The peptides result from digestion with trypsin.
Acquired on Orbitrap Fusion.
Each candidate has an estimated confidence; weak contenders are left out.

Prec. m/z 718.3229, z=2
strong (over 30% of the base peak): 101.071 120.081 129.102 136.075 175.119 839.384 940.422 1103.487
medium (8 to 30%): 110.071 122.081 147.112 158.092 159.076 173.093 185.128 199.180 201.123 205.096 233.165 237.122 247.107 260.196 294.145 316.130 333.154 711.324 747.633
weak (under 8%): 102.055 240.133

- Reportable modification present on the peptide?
  No.

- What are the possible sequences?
  FGQYTGANYMAGR
ID confidence: confident, 99%

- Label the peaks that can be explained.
  120.081 -> imm F; 101.071 -> imm Q; 839.384 -> b_8; 136.075 -> imm Y; 1103.487 -> y_10; 940.422 -> y_9; 175.119 -> y_1; 333.154 -> b_3; 711.324 -> y_6; 205.096 -> b_2; 159.076 -> int(TG); 316.130 -> b_3-NH3; 158.092 -> y_1-NH3

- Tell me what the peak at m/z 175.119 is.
  m/z 175.119: y_1, the last residue (R), charge 1+.